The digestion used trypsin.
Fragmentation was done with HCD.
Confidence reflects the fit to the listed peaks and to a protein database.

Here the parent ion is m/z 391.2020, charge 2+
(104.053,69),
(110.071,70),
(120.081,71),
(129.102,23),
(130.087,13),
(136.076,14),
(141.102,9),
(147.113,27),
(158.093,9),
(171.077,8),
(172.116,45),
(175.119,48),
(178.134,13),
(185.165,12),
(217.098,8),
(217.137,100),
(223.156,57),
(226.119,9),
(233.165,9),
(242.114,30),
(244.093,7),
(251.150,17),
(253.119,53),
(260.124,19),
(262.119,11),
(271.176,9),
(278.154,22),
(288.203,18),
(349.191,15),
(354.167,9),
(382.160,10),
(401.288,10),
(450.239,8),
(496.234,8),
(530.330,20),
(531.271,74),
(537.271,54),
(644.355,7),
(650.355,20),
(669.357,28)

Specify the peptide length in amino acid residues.
The peptide is 7 residues long.

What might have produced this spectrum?
MISTAMK, confident

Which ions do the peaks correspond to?
147.113 y1, 278.154 y2, 349.191 y3, 450.239 y4, 537.271 y5, 650.355 y6, 129.102 y1-H2O, 130.087 y1-NH3, 217.137 a2, 242.114 internal STA-H2O, 260.124 internal STA, 104.053 immonium M

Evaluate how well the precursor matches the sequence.
Compared with the calculated m/z (391.2010), the error amounts to +2.6 ppm.

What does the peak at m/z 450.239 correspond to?
That peak, m/z 450.239, is y4: the last 4 residues (TAMK), charge 1+.

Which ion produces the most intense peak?
m/z 217.137 = a2; the first 2 residues (MI), charge 1+, minus CO.

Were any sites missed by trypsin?
None were missed.